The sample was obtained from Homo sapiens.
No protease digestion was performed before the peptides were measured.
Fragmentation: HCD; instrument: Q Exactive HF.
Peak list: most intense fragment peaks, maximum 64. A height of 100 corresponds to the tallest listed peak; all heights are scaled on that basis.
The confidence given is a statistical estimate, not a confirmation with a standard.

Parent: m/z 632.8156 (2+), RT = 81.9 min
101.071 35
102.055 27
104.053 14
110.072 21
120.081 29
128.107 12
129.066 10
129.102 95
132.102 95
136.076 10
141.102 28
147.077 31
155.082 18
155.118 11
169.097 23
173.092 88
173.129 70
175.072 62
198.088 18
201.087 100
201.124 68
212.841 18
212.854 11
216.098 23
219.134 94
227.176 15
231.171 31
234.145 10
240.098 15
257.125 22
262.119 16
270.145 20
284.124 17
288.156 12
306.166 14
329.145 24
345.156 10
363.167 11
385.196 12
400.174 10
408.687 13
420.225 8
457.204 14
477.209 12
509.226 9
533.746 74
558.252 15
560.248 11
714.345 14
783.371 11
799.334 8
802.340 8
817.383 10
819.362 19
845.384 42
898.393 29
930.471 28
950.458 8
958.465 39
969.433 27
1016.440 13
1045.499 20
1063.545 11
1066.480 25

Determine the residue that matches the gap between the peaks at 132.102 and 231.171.
A difference of 99.069 is observed; it matches valine (V), residue mass 99.068.

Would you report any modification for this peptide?
Modifications to report: none.

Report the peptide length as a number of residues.
Its length is 11 residues.

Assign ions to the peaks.
* 132.102 = y1 +L
* 231.171 = y2 +V
* 201.087 = b2 +AE
* 329.145 = b3 +Q
* 457.204 = b4 +Q
* 558.252 = b5 +T
* 819.362 = b7 +NF
* 802.340 = b7-NH3
* 1016.440 = b9-H2O
* 173.092 = a2
* 345.156 = internal TNF-H2O
* 363.167 = internal TNF
* 477.209 = internal TNFN
* 101.071 = immonium Q
* 102.055 = immonium E
* 120.081 = immonium F

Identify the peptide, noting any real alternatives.
AEQQTNFNTVL (secure)

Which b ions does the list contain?
b2, b3, b4, b5 and b7.